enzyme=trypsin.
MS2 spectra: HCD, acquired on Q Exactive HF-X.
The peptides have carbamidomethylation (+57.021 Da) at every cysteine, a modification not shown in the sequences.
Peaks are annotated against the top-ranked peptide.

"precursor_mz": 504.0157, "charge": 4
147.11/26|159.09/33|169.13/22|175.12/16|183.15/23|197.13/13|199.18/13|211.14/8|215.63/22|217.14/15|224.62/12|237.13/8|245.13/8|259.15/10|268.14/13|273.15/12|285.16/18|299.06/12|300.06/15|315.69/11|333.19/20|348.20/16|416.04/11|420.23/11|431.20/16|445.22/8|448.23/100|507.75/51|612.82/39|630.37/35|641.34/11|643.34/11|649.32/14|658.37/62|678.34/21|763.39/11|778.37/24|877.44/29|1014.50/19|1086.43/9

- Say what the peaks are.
  147.11 [y1 +K], 333.19 [y2 +W], 649.32 [y6], 778.37 [y7 +E], 877.44 [y8 +V], 1014.50 [y9 +H], 507.75 [y9^2+], 612.82 [y11^2+ +PI], 678.34 [y12^2+ +M], 285.16 [b2 +QR], 448.23 [b3 +Y], 224.62 [b3^2+], 273.15 [b4^2+ +P], 658.37 [b5 +I], 268.14 [b2-17], 431.20 [b3-17], 641.34 [b5-17], 420.23 [a3], 630.37 [a5], 183.15 [internal-PI-28], 211.14 [internal-PI], 217.14 [internal-IM-28], 237.13 [internal-HV], 245.13 [internal-IM], 348.20 [internal-PIH], 159.09 [W immonium]

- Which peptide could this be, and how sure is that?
  * QRYPIMPIHVEGSTAWK (99%)

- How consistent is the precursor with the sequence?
  Calculated m/z 504.0148 implies an error of +1.7 ppm.

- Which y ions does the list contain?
  y1, y2, y6, y7, y8, y9, y11 and y12.

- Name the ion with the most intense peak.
  The ion b3 gives the peak at m/z 448.23; it corresponds to the first 3 residues (QRY), charge 1+.